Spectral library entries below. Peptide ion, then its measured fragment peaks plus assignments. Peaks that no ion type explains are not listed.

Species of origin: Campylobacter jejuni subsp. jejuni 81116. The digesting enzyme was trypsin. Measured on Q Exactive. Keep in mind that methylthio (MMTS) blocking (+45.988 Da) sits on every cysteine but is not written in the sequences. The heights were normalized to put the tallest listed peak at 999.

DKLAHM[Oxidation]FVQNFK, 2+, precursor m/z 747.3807
110.072	999	imm H
120.081	725	imm F
147.113	828	y1
294.181	338	y2
339.203	304	b3-H2O
357.210	145	b3
408.224	191	y3
519.258	169	y4-NH3
536.286	164	y4
565.309	219	b5
715.383	570	parent-CH4SO^2+
865.460	350	y7-CH4SO
929.454	158	y7
1002.515	172	y8-CH4SO
1073.553	335	y9-CH4SO
Chance of being right: 99%

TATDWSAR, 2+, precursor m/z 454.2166
112.085	96	imm R-NH3
145.097	791	a2
175.118	999	y1
333.187	201	y3
394.688	40	y7-H2O^2+
519.267	664	y4
634.294	260	y5
735.344	524	y6
806.380	98	y7
Chance of being right: 99%

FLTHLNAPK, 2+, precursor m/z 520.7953
110.072	301	imm H
120.081	859	imm F
129.102	999	y1-H2O
147.111	265	y1
226.154	82	y2-H2O
233.165	346	a2
244.162	370	y2
261.159	85	b2
315.203	48	y3
334.189	27	int. LTH-H2O
340.198	151	y6^2+
352.198	91	int. LTH
365.193	30	int. HLN
390.722	102	y7^2+
429.247	95	y4
436.229	73	int. HLNA
447.265	38	y8^2+
466.240	64	int. THLN
542.330	146	y5
679.389	117	y6
780.433	208	y7
797.435	45	b7
893.522	29	y8
Chance of being right: 99%

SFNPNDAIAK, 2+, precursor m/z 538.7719
120.081	337	imm F
130.085	46	y1-NH3
147.113	76	y1
207.113	999	a2
212.103	64	int. NP
218.149	125	y2
230.077	17	int. ND
235.108	176	b2
262.118	38	int. FN
301.115	42	int. NDA
327.130	140	int. PND
364.697	112	y7^2+
398.165	240	int. PNDA
402.266	74	y4
441.172	24	int. NPND
517.299	49	y5
631.341	65	y6
728.393	348	y7
825.412	27	y8-NH3
842.437	126	y8
Chance of being right: 99%

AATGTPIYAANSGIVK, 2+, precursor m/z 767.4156
115.087	139	a2
136.076	194	imm Y
143.084	188	b2
147.113	221	y1
159.077	192	int. TG
226.118	107	b3-H2O
244.128	221	b3
246.181	115	y2
283.140	126	b4-H2O
301.151	71	b4
374.205	178	a5
384.188	193	b5-H2O
402.198	83	b5
416.284	74	y4
420.187	31	int. YAAN
445.245	94	int. PIYA
503.310	137	y5
516.285	82	int. PIYAA
566.822	129	y11^2+
594.323	35	b7-H2O
608.339	62	y12-H2O^2+
617.363	153	y6
630.320	48	int. PIYAAN
636.847	46	y13-H2O^2+
688.398	249	y7
759.441	278	y8
922.498	610	y9
1035.586	142	y10
1115.608	63	y11-NH3
1132.635	999	y11
1233.667	44	y12
1290.701	63	y13
Chance of being right: 99%